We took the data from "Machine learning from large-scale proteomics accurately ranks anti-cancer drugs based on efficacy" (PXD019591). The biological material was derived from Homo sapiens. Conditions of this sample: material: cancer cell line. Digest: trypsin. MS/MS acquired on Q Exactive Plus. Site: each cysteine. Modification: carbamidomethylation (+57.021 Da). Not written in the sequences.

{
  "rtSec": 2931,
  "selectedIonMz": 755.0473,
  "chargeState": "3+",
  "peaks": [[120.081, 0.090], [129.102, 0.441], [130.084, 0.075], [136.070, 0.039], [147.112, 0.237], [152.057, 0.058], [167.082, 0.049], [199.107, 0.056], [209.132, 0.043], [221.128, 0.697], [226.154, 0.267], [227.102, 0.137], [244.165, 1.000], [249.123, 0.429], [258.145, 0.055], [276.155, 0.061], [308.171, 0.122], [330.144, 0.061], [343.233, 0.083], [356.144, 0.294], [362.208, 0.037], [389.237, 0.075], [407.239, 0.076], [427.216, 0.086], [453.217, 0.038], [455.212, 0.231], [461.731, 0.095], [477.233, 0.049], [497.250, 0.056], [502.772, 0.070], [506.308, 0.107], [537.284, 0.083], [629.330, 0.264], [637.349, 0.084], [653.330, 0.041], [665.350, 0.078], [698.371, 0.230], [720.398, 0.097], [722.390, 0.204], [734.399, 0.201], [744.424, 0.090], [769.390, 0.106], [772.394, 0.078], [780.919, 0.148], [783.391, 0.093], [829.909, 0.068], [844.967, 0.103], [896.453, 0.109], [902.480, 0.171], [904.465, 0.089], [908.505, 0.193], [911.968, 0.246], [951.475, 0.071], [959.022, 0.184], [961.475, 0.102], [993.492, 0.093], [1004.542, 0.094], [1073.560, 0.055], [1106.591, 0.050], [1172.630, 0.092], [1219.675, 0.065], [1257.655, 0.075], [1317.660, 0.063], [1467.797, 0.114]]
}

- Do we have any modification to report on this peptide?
  Yes, this peptide has phosphorylation on S11.

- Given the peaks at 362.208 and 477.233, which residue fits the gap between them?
  A difference of 115.025 is observed; it matches aspartate (D), residue mass 115.027.

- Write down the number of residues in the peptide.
  The peptide has 19 residues.

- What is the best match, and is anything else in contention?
  * TFLDKDAQRLS[Phospho]PIPEEVPK: almost certain

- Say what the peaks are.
  147.11 → y1 +K
244.17 → y2 +P
343.23 → y3 +V
698.37 → y6 +PEE
908.51 → y8 +PI
772.39 → y13++
829.91 → y14++ +D
951.48 → y16++ +DK
249.12 → b2 +TF
362.21 → b3 +L
477.23 → b4 +D
783.39 → b13++
129.10 → y1-H2O
130.08 → y1-NH3
226.15 → y2-H2O
780.92 → y14-H3PO4++
844.97 → y15-H3PO4++
902.48 → y16-H3PO4++
959.02 → y17-H3PO4++
1257.66 → b11-H3PO4
629.33 → b11-H3PO4++
1467.80 → b13-H3PO4
734.40 → b13-H3PO4++
911.97 → b16-H3PO4++
221.13 → a2
722.39 → precursor-H3PO4+++
199.11 → internal PE-CO
227.10 → internal PE
356.14 → internal PEE
455.21 → internal PEEV
665.35 → internal PIPEEV
120.08 → imm F

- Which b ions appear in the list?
  b2, b3, b4 and b13.

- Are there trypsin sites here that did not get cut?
  The count is 2, after K5 and R9.